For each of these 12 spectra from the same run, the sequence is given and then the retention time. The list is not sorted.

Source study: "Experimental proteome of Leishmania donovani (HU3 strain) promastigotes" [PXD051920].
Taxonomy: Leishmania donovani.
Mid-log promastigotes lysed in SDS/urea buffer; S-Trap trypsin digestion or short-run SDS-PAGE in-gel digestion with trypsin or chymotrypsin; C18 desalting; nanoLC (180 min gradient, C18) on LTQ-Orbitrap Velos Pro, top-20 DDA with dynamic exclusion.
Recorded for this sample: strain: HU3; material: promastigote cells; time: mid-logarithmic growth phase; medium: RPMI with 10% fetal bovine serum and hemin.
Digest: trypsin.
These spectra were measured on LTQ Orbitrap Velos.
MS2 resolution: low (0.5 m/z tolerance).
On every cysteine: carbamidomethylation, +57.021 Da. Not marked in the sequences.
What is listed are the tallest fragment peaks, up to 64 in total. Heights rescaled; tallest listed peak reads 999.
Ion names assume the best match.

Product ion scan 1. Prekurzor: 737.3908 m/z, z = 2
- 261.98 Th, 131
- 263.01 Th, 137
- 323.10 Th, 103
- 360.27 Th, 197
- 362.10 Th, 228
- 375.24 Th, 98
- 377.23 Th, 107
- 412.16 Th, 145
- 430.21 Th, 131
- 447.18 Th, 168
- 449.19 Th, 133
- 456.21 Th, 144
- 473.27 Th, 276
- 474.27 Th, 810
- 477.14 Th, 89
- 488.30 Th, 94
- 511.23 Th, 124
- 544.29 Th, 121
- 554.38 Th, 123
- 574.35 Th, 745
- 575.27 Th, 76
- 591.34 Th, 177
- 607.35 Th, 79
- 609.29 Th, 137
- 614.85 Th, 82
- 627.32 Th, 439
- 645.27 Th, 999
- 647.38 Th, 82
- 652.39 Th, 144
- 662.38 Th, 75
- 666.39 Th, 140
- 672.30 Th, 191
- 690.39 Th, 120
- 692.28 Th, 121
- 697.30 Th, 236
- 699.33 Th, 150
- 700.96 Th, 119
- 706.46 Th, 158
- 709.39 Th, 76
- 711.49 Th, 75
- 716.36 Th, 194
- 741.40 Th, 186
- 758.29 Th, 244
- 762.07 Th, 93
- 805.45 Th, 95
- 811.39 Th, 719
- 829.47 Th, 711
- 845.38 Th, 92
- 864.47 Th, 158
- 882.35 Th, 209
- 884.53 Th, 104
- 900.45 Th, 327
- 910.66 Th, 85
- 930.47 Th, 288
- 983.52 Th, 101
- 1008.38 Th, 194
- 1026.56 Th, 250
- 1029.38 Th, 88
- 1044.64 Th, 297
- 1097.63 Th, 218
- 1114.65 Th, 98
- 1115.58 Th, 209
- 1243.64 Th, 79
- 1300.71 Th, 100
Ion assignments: 360.27 -> y3 | 473.27 -> y4 | 574.35 -> y5 | 716.36 -> y7 | 829.47 -> y8 | 930.47 -> y9 | 1044.64 -> y10 | 1115.58 -> y11 | 430.21 -> b5 | 544.29 -> b6 | 758.29 -> b8 | 900.45 -> b10 | 1114.65 -> b12 | 456.21 -> y4-NH3 | 699.33 -> y7-NH3 | 1026.56 -> y10-H2O | 412.16 -> b5-H2O | 741.40 -> b8-NH3 | 811.39 -> b9-H2O | 882.35 -> b10-H2O | 983.52 -> b11-H2O | 627.32 -> y6-H2O or b7-H2O | 645.27 -> b7 or y6 | 1097.63 -> y11-H2O or b12-NH3 | 575.27 -> y5 M+1
Proposed sequence: SAAEANTLAATLNAR
Estimated confidence: 0.99
Eluted at 103.1 min

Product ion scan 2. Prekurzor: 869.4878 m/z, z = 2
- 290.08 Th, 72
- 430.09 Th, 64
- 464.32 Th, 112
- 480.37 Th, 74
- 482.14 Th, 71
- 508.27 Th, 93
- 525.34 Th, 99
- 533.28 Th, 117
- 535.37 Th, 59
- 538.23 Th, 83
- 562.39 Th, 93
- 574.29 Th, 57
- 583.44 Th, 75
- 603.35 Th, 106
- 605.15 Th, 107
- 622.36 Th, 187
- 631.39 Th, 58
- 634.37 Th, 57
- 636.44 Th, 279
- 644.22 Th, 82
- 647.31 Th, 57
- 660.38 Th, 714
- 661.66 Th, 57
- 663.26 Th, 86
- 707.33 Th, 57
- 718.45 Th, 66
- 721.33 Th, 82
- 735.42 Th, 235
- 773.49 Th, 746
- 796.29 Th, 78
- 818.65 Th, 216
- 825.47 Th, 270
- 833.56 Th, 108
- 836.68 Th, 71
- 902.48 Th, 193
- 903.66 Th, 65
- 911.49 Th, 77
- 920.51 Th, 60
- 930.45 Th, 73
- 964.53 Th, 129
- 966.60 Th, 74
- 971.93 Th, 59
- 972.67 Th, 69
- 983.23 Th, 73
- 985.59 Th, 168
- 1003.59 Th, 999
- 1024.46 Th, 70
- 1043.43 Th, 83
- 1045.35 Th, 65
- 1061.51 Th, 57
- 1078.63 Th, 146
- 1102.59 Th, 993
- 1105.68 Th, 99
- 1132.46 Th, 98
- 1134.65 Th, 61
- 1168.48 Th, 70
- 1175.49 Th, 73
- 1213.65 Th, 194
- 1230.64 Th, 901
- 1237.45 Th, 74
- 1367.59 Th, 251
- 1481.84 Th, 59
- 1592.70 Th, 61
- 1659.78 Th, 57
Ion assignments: 603.35 -> y5 | 660.38 -> y6 | 773.49 -> y7 | 902.48 -> y8 | 1003.59 -> y9 | 1102.59 -> y10 | 1230.64 -> y11 | 1367.59 -> y12 | 508.27 -> b5 | 636.44 -> b6 | 735.42 -> b7 | 1078.63 -> b10 | 985.59 -> y9-H2O | 1213.65 -> y11-NH3 | 718.45 -> b7-NH3 | 1061.51 -> b10-NH3 | 480.37 -> a5 | 707.33 -> a7 | 903.66 -> y8 M+1
Proposed sequence: ISGLHQVTELGSELVR
Estimated confidence: 0.99
Eluted at 143.0 min

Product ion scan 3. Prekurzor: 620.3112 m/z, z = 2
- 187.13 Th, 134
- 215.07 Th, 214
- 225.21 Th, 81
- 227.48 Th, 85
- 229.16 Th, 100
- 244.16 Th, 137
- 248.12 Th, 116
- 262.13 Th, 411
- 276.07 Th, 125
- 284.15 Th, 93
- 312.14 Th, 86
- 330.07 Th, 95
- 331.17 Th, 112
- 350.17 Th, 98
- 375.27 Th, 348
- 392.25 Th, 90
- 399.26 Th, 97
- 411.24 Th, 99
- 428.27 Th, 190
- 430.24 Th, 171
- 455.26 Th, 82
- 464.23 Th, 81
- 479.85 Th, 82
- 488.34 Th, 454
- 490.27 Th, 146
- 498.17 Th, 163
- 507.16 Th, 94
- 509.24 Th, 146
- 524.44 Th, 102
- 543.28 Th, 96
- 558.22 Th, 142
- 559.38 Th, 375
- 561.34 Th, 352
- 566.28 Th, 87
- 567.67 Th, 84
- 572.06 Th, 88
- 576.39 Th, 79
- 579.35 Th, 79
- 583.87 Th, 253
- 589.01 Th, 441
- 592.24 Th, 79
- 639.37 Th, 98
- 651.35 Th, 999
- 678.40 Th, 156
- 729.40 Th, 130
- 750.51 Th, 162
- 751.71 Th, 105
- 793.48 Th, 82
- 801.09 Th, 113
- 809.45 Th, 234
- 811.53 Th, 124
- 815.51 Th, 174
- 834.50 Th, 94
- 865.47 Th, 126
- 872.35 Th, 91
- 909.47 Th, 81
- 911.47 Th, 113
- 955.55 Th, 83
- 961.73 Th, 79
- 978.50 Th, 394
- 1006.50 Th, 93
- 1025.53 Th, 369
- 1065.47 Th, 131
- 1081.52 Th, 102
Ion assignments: 262.13 -> y2 | 375.27 -> y3 | 488.34 -> y4 | 651.35 -> y5 | 750.51 -> y6 | 1025.53 -> y8 | 215.07 -> b2 | 330.07 -> b3 | 490.27 -> b4 | 865.47 -> b7 | 978.50 -> b8 | 1065.47 -> b9 | 244.16 -> y2-H2O | 312.14 -> b3-H2O | 187.13 -> a2
Proposed sequence: DVDCVYLLSR
Estimated confidence: 0.99
Eluted at 124.3 min

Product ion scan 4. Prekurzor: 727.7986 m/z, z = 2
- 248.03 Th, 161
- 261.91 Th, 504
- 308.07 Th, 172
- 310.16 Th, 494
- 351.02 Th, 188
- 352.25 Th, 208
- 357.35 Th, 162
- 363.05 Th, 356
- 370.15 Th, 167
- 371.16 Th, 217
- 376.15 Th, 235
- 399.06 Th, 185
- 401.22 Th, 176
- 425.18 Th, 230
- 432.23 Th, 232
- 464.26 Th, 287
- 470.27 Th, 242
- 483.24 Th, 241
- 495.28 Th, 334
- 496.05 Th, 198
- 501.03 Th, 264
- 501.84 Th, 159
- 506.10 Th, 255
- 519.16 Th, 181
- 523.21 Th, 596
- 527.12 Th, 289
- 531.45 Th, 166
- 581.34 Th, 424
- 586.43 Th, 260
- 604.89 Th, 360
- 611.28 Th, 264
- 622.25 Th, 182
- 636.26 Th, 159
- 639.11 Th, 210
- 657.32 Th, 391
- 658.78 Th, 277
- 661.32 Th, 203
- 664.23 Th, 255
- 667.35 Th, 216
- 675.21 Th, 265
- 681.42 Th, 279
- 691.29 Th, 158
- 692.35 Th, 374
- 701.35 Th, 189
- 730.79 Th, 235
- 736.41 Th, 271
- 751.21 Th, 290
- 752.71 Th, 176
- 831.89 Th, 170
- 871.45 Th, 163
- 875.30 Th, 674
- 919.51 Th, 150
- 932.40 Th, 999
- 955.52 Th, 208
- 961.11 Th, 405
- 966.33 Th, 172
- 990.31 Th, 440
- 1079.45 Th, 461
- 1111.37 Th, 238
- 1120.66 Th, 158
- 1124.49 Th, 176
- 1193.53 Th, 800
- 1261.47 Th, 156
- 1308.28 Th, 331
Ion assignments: 310.16 -> y2 | 875.30 -> y6 | 932.40 -> y7 | 1079.45 -> y8 | 1193.53 -> y9 | 376.15 -> b3 | 523.21 -> b4 | 506.10 -> b4-NH3
Proposed sequence: CTNFGCNQYYK
Estimated confidence: 0.99
Eluted at 71.5 min

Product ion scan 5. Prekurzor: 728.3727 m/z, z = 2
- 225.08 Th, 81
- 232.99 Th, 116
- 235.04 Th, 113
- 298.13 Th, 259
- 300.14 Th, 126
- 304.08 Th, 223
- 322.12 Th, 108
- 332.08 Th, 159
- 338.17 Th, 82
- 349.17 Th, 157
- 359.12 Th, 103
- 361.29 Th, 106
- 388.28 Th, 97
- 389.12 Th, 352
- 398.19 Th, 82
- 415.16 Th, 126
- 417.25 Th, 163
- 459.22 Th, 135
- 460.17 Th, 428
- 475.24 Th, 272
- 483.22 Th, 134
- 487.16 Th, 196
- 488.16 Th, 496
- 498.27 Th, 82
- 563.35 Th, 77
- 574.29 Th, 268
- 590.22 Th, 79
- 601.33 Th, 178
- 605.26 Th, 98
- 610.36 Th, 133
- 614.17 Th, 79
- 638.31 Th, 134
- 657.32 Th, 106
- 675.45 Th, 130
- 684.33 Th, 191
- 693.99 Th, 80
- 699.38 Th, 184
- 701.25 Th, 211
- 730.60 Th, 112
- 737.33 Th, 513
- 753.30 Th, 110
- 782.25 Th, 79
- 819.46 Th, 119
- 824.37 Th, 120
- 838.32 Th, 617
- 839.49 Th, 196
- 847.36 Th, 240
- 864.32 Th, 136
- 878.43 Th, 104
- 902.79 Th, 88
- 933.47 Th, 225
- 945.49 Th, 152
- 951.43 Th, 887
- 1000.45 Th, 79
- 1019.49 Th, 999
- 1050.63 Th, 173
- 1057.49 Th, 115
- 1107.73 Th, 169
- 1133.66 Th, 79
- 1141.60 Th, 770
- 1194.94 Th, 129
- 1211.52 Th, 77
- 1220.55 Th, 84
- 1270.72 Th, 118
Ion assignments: 304.08 -> y2 | 361.29 -> y3 | 475.24 -> y4 | 574.29 -> y5 | 737.33 -> y6 | 838.32 -> y7 | 951.43 -> y8 | 1050.63 -> y9 | 1107.73 -> y10 | 1270.72 -> y11 | 349.17 -> b3 | 933.47 -> y8-H2O | 332.08 -> b3-NH3 | 388.28 -> b4-H2O | 389.12 -> b4-NH3 | 487.16 -> b5-H2O | 488.16 -> b5-NH3 | 601.33 -> b6-NH3 | 701.25 -> b7-H2O | 864.32 -> b8-H2O | 590.22 -> a6 | 839.49 -> y7 M+1
Proposed sequence: QGYGVLTYVNGER
Estimated confidence: 0.99
Eluted at 120.2 min

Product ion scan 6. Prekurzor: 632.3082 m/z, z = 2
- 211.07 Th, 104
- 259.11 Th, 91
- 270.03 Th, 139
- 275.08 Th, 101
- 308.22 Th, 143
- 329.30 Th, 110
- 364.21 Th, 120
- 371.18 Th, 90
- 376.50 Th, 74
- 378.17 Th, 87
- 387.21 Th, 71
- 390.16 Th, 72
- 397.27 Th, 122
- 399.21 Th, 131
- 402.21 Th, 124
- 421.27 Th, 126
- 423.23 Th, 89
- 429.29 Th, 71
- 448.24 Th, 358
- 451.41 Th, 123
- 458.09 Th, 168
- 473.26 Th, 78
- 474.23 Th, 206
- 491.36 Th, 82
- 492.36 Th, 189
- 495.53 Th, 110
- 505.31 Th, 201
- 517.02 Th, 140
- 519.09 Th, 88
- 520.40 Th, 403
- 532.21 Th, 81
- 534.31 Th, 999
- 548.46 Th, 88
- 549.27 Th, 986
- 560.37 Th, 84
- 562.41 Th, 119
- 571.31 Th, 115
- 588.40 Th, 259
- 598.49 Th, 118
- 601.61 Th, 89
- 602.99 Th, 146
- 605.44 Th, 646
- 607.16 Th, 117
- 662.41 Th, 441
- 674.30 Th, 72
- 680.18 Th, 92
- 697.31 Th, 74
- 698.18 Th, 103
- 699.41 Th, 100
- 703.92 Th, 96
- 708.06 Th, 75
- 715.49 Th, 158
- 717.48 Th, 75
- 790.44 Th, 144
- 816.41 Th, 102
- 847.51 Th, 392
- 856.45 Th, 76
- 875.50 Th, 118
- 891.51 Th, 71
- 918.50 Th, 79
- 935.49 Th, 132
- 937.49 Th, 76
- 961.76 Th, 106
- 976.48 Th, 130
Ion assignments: 448.24 -> y3 | 549.27 -> y4 | 662.41 -> y5 | 790.44 -> y6 | 847.51 -> y7 | 474.23 -> b5 | 715.49 -> b7 | 816.41 -> b8 | 399.21 -> b4-H2O | 697.31 -> b7-H2O | 976.48 -> y8 or b9
Proposed sequence: GTEEGQITCLR
Estimated confidence: 0.99
Eluted at 65.3 min

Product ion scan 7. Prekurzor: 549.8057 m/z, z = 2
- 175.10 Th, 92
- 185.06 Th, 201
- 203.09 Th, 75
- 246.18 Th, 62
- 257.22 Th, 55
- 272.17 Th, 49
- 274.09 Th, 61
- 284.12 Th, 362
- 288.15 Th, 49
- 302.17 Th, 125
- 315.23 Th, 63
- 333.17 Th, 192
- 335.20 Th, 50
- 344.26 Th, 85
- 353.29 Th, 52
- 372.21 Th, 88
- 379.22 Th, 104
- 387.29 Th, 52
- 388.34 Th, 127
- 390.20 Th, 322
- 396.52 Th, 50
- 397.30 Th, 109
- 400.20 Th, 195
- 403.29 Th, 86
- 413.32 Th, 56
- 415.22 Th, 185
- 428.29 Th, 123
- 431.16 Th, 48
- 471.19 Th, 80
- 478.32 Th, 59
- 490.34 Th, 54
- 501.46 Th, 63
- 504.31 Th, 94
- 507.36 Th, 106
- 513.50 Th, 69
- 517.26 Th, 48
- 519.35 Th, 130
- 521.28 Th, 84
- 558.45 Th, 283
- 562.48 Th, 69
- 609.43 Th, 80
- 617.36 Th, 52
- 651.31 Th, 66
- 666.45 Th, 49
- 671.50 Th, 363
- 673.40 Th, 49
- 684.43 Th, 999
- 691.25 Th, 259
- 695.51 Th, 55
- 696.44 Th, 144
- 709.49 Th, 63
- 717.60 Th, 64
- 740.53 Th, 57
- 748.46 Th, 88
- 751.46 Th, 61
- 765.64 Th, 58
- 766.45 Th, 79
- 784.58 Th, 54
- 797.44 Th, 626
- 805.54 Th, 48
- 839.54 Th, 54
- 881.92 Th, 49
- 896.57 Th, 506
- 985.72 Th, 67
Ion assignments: 246.18 -> y2 | 333.17 -> y3 | 390.20 -> y4 | 684.43 -> y6 | 797.44 -> y7 | 896.57 -> y8 | 203.09 -> b2 | 302.17 -> b3 | 415.22 -> b4 | 709.49 -> b6 | 766.45 -> b7 | 315.23 -> y3-H2O | 372.21 -> y4-H2O | 519.35 -> y5-H2O | 185.06 -> b2-H2O | 284.12 -> b3-H2O | 397.30 -> b4-H2O | 748.46 -> b7-H2O | 274.09 -> a3 | 387.29 -> a4 | 175.10 -> y1 or a2
Proposed sequence: TTVLFFGSAR
Estimated confidence: 0.99
Eluted at 128.5 min

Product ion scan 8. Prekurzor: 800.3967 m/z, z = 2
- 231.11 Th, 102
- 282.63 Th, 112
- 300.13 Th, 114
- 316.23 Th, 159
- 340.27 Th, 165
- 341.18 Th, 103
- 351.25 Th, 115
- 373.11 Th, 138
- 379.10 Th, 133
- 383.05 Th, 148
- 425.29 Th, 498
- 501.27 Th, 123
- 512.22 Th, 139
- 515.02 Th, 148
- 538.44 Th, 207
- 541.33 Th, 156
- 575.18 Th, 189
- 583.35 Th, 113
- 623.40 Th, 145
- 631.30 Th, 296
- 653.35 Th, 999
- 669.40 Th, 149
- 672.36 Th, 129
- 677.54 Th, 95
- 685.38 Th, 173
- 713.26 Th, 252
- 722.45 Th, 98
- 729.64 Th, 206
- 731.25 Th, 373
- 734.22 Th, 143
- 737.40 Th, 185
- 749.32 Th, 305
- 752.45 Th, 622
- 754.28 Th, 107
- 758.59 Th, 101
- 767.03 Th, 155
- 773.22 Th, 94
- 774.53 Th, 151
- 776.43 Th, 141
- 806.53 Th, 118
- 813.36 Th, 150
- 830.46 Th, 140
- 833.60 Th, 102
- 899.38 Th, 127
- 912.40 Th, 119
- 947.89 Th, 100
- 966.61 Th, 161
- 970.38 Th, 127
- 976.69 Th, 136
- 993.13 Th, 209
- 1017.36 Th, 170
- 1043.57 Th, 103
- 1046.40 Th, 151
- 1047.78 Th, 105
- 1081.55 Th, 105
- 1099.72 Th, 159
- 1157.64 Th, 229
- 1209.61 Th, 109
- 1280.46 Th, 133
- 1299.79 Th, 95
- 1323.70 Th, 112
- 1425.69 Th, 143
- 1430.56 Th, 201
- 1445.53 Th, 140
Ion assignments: 425.29 -> y3 | 538.44 -> y4 | 653.35 -> y5 | 752.45 -> y6 | 966.61 -> y8 | 1209.61 -> y10 | 1323.70 -> y11 | 749.32 -> b6 | 1425.69 -> b12 | 373.11 -> b3-H2O | 731.25 -> b6-H2O | 830.46 -> b7-H2O
Proposed sequence: EFNENDVVDIIHR
Estimated confidence: 0.99
Eluted at 134.8 min

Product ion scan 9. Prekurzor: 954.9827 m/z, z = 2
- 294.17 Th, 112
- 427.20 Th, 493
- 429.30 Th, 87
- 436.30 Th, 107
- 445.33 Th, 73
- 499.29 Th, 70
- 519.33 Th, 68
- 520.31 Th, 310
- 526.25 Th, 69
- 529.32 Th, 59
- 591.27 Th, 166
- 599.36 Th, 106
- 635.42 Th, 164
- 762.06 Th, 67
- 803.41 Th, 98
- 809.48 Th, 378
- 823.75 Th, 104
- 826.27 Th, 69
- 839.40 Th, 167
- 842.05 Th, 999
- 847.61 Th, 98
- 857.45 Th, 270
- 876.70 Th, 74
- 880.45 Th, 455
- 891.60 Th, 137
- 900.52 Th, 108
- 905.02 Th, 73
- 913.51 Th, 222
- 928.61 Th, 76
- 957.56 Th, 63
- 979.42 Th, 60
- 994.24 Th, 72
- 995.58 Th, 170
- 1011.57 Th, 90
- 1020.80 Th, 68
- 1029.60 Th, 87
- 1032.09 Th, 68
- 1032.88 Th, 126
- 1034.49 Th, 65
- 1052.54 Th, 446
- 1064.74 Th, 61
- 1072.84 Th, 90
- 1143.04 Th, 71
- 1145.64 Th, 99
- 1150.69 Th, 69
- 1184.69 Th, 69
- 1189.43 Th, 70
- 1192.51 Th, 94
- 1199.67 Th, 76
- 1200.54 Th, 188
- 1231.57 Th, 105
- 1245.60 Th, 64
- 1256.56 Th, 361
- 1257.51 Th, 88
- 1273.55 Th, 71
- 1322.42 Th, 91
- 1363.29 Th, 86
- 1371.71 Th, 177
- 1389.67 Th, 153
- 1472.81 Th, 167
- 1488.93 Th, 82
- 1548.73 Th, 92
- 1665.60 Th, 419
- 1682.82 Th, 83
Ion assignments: 520.31 -> y6 | 591.27 -> y7 | 809.48 -> y9 | 880.45 -> y10 | 995.58 -> y11 | 1052.54 -> y12 | 1199.67 -> y13 | 1256.56 -> y14 | 1472.81 -> y16 | 1682.82 -> y18 | 842.05 -> y18 2+ | 857.45 -> b8 | 1029.60 -> b10 | 1389.67 -> b14 | 445.33 -> y5-H2O | 1034.49 -> y12-H2O | 635.42 -> b6-H2O | 839.40 -> b8-H2O | 1011.57 -> b10-H2O | 1371.71 -> y15 or b14-H2O | 1257.51 -> y14 M+1
Proposed sequence: LLPLTDGFGDASMAGGTSAK
Estimated confidence: 0.99
Eluted at 148.1 min

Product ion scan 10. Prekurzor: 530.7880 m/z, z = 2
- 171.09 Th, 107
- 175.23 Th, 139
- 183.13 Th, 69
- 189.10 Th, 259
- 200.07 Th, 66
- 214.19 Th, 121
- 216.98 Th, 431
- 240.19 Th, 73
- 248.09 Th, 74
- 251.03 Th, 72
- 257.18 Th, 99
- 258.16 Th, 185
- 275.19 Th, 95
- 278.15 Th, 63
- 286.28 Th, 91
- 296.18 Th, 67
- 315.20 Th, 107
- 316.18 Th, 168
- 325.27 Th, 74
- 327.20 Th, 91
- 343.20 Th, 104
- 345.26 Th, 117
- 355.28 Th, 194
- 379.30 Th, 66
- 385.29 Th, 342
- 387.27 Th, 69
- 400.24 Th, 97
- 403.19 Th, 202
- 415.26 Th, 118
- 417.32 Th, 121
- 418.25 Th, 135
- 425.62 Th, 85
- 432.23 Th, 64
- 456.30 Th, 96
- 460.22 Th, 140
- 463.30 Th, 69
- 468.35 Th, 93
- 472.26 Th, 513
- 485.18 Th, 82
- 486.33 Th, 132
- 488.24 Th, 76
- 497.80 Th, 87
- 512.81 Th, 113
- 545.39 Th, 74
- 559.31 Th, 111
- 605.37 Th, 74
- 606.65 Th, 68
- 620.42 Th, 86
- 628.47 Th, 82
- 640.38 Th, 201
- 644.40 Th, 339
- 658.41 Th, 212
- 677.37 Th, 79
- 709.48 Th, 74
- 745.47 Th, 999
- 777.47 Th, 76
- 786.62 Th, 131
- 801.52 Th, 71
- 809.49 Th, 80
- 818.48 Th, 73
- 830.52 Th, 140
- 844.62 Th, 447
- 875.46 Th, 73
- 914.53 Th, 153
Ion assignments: 275.19 -> y2 | 403.19 -> y3 | 644.40 -> y5 | 745.47 -> y6 | 844.62 -> y7 | 216.98 -> b2 | 316.18 -> b3 | 417.32 -> b4 | 545.39 -> b5 | 658.41 -> b6 | 786.62 -> b7 | 914.53 -> b8 | 257.18 -> y2-H2O | 258.16 -> y2-NH3 | 385.29 -> y3-H2O | 640.38 -> b6-H2O | 189.10 -> a2
Proposed sequence: SEVTQLQQK
Estimated confidence: 0.99
Eluted at 37.0 min

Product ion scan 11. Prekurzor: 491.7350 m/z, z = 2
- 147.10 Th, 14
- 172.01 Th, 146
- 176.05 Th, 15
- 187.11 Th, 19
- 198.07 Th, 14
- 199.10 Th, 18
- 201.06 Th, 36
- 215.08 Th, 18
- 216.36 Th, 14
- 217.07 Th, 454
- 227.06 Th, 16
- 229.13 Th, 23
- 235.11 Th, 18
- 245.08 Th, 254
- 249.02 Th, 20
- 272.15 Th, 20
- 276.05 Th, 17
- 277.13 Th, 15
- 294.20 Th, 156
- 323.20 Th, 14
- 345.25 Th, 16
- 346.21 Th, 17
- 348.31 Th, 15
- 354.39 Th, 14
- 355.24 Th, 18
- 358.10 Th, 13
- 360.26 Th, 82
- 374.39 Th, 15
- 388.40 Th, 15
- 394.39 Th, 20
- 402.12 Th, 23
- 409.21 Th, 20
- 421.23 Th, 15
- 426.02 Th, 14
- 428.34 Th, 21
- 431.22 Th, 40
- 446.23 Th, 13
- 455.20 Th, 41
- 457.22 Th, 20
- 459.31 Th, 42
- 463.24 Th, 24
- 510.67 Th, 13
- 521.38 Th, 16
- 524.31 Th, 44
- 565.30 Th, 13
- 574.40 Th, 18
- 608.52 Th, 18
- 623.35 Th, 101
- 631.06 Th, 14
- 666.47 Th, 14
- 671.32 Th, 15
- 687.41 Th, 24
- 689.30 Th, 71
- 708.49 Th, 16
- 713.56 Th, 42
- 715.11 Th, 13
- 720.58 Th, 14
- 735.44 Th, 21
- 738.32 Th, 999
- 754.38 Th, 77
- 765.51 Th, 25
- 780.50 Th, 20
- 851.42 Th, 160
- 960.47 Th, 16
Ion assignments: 294.20 -> y2 | 524.31 -> y4 | 623.35 -> y5 | 738.32 -> y6 | 851.42 -> y7 | 245.08 -> b2 | 360.26 -> b3 | 459.31 -> b4 | 689.30 -> b6 | 217.07 -> a2 | 431.22 -> a4
Proposed sequence: MIDVDDFK
Estimated confidence: 0.99
Eluted at 110.9 min

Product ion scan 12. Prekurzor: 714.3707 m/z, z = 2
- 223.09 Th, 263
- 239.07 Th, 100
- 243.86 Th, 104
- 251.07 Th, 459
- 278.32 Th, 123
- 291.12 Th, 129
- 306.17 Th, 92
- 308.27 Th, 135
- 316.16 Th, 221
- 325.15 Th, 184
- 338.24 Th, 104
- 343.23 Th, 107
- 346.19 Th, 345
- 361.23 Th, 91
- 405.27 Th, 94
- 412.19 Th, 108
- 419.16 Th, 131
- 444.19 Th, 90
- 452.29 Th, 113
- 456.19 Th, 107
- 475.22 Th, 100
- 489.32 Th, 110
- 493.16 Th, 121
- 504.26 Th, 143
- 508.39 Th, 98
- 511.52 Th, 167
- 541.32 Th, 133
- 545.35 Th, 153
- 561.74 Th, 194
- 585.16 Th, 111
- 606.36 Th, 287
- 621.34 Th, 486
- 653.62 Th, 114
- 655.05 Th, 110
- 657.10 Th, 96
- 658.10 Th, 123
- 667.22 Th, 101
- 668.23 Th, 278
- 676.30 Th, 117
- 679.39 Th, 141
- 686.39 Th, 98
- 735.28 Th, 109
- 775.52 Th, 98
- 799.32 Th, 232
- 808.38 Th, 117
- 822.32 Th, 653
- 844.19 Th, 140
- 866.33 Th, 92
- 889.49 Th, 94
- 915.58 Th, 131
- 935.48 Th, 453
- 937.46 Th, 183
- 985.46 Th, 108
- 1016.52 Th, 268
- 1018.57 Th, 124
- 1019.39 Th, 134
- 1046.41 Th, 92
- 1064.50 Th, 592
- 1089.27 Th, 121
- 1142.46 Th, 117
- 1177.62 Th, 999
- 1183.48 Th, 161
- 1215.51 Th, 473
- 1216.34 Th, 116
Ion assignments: 621.34 -> y5 | 735.28 -> y6 | 822.32 -> y7 | 935.48 -> y8 | 1064.50 -> y9 | 1177.62 -> y10 | 251.07 -> b2 | 493.16 -> b4 | 606.36 -> b5 | 1019.39 -> b9 | 346.19 -> b3-H2O | 475.22 -> b4-H2O | 223.09 -> a2
Proposed sequence: HLLELSNPDYAR
Estimated confidence: 0.99
Eluted at 93.4 min